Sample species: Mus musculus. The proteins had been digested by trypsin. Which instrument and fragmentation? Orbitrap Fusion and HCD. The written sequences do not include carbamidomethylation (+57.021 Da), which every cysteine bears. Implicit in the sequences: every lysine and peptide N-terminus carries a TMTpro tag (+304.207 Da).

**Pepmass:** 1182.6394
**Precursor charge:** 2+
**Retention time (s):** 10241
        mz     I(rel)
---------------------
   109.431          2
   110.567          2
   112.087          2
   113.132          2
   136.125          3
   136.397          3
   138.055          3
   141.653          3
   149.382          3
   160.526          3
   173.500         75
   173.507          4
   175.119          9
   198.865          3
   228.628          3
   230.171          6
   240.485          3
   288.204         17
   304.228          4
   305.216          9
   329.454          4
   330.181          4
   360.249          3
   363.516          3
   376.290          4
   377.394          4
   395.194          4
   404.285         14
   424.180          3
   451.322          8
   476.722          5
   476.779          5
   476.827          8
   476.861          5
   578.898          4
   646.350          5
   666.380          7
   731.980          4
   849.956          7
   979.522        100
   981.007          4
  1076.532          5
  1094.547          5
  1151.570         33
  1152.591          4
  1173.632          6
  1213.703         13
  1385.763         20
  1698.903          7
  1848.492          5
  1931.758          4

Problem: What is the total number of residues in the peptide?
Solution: 16 amino acid residues.

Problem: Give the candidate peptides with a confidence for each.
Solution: VFDKDGN(deam)GYISAAELR (99%)

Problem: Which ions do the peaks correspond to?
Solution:
immonium R-NH3 112.09
y1 175.12
y2 288.20
cleaved tag 305.22
a1 376.29
b1 404.29
y6 646.35
b3 666.38
y13²⁺ 849.96
y9 979.52
y15²⁺ 981.01
y10-H2O 1076.53
y10 1094.55
y11 1151.57
prec-H2O²⁺ 1173.63
b5 1213.70
b7 1385.76
y13 1698.90

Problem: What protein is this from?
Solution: Calmodulin-1 (Calm1, P0DP26), residues 92 to 107 (shared; other genes: 1).

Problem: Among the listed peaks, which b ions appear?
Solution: b1, b3, b5 and b7.

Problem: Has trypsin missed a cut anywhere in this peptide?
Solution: 1 found, after K4.